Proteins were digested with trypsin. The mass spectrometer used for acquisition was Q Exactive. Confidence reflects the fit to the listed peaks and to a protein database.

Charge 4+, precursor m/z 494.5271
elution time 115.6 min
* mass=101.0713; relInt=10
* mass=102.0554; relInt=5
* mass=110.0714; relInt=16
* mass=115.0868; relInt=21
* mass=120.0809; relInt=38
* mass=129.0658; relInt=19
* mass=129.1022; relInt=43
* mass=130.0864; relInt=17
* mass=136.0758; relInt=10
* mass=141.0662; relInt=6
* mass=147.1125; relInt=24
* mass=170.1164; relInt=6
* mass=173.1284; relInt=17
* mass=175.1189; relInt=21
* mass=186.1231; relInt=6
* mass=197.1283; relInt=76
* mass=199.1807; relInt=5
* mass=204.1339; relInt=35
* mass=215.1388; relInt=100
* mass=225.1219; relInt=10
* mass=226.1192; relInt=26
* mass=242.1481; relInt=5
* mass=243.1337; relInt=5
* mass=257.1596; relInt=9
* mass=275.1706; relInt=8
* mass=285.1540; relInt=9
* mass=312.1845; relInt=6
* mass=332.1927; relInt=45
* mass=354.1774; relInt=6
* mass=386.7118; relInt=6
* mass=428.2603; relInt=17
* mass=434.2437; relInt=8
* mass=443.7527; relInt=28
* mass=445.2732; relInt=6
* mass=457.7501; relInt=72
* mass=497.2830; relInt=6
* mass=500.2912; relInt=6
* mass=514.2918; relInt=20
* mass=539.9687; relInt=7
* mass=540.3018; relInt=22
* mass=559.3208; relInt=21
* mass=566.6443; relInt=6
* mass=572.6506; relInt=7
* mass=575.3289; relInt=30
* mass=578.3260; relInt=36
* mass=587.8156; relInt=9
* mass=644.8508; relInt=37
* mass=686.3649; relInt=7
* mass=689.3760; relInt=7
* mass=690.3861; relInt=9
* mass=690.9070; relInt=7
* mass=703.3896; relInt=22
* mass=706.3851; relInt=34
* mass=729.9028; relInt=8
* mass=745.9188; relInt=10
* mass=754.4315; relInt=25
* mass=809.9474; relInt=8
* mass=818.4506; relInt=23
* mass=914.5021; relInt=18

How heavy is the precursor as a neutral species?
1974.079 Da, i.e. (m/z − 1.00728) × 4.

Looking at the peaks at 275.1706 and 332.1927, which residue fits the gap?
The distance between the peaks is 57.0221, which fits the residue mass of glycine (G), 57.0215.

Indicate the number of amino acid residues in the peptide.
It contains 18 residues.

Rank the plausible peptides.
ELPQQLRPGHIFNIGAGK (0.99)

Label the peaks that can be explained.
101.0713 = imm. Q | 102.0554 = a1 | 110.0714 = imm. H | 120.0809 = imm. F | 129.0658 = int GA | 129.1022 = y1-H2O | 130.0864 = y1-NH3 | 147.1125 = y1 | 186.1231 = y2-H2O | 204.1339 = y2 | 215.1388 = a2 | 225.1219 = b2-H2O | 226.1192 = int PQ | 242.1481 = int QL | 243.1337 = b2 | 257.1596 = y3-H2O | 275.1706 = y3 | 285.1540 = int NIG | 332.1927 = y4 | 354.1774 = int PQQ | 445.2732 = y5 | 559.3208 = y6 | 578.3260 = y16(3+) | 690.3861 = y13(2+) | 706.3851 = y7 | 745.9188 = y14-NH3(2+) | 754.4315 = y14(2+) | 809.9474 = y15-NH3(2+) | 818.4506 = y15(2+)